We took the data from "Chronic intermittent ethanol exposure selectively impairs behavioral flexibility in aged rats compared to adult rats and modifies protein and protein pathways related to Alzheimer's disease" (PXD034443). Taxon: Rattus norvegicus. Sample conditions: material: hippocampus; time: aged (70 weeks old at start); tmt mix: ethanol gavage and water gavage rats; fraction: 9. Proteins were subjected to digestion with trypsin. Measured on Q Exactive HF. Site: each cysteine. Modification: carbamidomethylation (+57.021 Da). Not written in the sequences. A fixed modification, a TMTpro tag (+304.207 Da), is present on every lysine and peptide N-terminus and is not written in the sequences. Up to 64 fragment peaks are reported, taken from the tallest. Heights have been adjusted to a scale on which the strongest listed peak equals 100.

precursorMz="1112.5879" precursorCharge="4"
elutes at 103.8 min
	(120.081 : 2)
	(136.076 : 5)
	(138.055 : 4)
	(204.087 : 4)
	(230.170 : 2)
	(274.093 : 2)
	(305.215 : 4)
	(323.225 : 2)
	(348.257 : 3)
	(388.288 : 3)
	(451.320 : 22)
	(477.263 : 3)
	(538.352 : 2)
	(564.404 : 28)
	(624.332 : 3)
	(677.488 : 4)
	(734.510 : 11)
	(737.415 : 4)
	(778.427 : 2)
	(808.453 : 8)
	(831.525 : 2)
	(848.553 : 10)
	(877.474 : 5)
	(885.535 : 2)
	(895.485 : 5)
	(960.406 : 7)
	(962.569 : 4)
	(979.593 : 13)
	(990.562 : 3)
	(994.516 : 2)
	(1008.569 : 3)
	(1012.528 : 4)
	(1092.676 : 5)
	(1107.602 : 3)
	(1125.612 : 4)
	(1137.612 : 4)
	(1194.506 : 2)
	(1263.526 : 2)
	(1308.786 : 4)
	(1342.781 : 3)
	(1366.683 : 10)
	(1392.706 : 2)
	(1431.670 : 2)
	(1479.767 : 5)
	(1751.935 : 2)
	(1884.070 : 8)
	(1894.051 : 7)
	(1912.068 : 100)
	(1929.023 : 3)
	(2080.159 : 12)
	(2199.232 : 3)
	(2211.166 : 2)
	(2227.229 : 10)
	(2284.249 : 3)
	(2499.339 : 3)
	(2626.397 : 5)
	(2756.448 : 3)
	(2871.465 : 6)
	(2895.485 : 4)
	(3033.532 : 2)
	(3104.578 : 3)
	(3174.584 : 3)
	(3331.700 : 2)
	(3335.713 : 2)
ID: GDFLASLENDIKPAFGTNQEDYASYIMNGIIK
Match confidence: near certain, 99%
Molecular formula: C182[13C]21H315N41[15N]6O61S | Mass error: -0.3 ppm | Explained intensity: 79% | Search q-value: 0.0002 | From protein: Vesicle-fusing ATPase (Nsf, Q9QUL6) | Taxon: Rattus norvegicus | Measured neutral mass: 4446.322 Da
What each peak is:
ion	m/z
b12	1912.068
y2	564.404
y1	451.320
y6	979.593
b14	2080.159
y4	734.510
b15	2227.229
b10	1366.683
y5	848.553
a12	1884.070
b5	808.453
b12-H2O	1894.051
b21	2871.465
b11	1479.767
b6-H2O	877.474
y7	1092.676
immonium Y	136.076
b6	895.485
b4	737.415
y3	677.488
b8	1137.612
intact tag	305.215
y6-NH3	962.569
b20	2756.448
b16	2284.249
b2	477.263
b7-H2O	990.562
b3	624.332
b18	2499.339
b7	1008.569
b24-H2O	3174.584
a15	2199.232
y9	1342.781
y5-NH3	831.525
immonium F	120.081